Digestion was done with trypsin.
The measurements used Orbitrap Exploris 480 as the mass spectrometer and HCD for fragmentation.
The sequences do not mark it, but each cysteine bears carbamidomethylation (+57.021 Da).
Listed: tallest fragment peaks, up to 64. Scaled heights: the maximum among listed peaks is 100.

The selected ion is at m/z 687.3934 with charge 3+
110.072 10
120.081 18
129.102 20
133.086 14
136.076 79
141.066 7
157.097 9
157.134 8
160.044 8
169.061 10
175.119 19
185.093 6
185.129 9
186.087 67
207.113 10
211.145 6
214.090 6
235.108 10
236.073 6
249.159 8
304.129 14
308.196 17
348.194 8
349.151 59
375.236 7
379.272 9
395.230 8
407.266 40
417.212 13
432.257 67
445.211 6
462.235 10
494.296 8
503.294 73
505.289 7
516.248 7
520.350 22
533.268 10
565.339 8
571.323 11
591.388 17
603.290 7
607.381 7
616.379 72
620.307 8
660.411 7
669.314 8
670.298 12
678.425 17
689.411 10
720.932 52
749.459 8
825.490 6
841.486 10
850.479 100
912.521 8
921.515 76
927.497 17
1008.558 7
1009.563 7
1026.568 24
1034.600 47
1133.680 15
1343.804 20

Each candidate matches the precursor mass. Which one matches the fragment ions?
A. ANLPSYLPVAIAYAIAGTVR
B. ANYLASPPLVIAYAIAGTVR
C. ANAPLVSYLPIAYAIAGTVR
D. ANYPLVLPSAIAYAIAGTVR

Option: B; peptide: ANYLASPPLVIAYAIAGTVR. Count the b and y ions that match: 10 for A, 17 for B, 10 for C and 11 for D.

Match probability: 0.99
Ions assigned: 136.08 (imm. Y); 157.10 (SP-CO internal); 157.13 (LA-CO internal); 169.06 (b2-NH3); 175.12 (y1); 185.09 (SP internal); 185.13 (LA internal); 186.09 (b2); 207.11 (AY-CO internal); 211.15 (PL internal); 235.11 (AY internal); 308.20 (PPL internal); 348.19 (YLA internal); 349.15 (b3); 375.24 (y3); 395.23 (SPPL internal); 407.27 (PPLV internal); 432.26 (y4); 445.21 (b4-NH3); 462.24 (b4); 503.29 (y5); 516.25 (b5-NH3); 520.35 (PPLVI internal); 533.27 (b5); 591.39 (PPLVIA internal); 616.38 (y6); 620.31 (b6); 720.93 (y14^2); 850.48 (y8); 921.52 (y9); 927.50 (b9); 1008.56 (b10-H2O); 1009.56 (b10-H2O iso1); 1026.57 (b10); 1034.60 (y10); 1343.80 (y13)